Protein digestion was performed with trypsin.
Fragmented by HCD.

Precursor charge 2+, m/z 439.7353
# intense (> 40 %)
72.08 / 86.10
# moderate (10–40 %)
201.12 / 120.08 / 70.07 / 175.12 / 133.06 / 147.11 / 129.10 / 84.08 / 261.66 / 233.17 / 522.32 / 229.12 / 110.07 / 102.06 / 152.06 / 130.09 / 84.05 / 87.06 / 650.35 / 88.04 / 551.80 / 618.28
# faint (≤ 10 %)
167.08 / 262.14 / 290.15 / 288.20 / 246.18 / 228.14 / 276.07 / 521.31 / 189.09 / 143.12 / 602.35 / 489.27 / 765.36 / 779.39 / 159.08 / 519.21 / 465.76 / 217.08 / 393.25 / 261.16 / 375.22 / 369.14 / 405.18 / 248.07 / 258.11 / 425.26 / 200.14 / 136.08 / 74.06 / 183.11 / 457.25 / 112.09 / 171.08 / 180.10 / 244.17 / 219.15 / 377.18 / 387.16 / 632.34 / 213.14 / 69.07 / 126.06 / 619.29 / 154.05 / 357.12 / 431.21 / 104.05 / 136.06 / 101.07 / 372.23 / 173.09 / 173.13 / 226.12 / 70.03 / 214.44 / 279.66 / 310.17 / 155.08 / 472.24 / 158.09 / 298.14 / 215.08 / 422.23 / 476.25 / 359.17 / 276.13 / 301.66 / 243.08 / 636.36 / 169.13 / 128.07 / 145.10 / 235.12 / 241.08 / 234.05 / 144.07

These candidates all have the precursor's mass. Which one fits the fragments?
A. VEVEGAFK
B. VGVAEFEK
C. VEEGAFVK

VEEGAFVK, option C. For the b and y ions, the match counts are 4 for A, 2 for B and 8 for C.

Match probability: 0.98
Labelled peaks:
immonium V: 72.08
immonium E-18: 84.05
immonium K-17: 84.08
immonium E: 102.06
immonium F: 120.08
y1-18: 129.10
y1-17: 130.09
y1: 147.11
a2: 201.12
b2: 229.12
y2: 246.18
int EGA: 258.11
y5(2+): 261.16
int GAF: 276.13
y3: 393.25
int EGAF: 405.18
y5: 521.31
y6-18: 632.34
y6: 650.35
y7: 779.39